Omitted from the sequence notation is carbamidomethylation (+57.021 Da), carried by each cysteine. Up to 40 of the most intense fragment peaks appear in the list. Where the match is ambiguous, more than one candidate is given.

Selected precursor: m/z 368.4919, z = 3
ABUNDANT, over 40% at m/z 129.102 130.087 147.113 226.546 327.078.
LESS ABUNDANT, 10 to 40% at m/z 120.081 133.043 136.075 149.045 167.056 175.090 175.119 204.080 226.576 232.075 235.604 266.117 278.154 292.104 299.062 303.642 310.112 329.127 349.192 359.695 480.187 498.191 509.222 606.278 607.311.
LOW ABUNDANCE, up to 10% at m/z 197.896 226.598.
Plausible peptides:
* GDHSTPCAMK (99%)
Mods: only the fixed ones | Molecular formula: C43H70N14O16S2 | Theoretical neutral mass: 1102.4536 Da | Share of listed intensity explained: 48% | Bond coverage: 6 of 9 | Specificity: one end was not made by the enzyme
Interpreted peaks: [(147.113, "y1 +K"), (278.154, "y2 +M"), (349.192, "y3 +A"), (509.222, "y4 +C"), (606.278, "y5 +P"), (303.642, "y5(2+)"), (310.112, "b3 +GDH"), (498.191, "b5 +ST"), (129.102, "y1-H2O"), (130.087, "y1-NH3"), (292.104, "b3-H2O"), (480.187, "b5-H2O"), (329.127, "int PCA"), (133.043, "Imm-C(cam)")]

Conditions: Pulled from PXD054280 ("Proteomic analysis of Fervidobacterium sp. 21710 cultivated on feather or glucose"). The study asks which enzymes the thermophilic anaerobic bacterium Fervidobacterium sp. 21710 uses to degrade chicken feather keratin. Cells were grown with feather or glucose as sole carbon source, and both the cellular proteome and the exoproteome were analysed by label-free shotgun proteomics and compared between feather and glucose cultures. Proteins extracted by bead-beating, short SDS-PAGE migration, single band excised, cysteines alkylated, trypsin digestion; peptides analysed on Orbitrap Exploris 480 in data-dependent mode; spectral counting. Proteins were cut into peptides with trypsin. Data acquired on Orbitrap Exploris 480.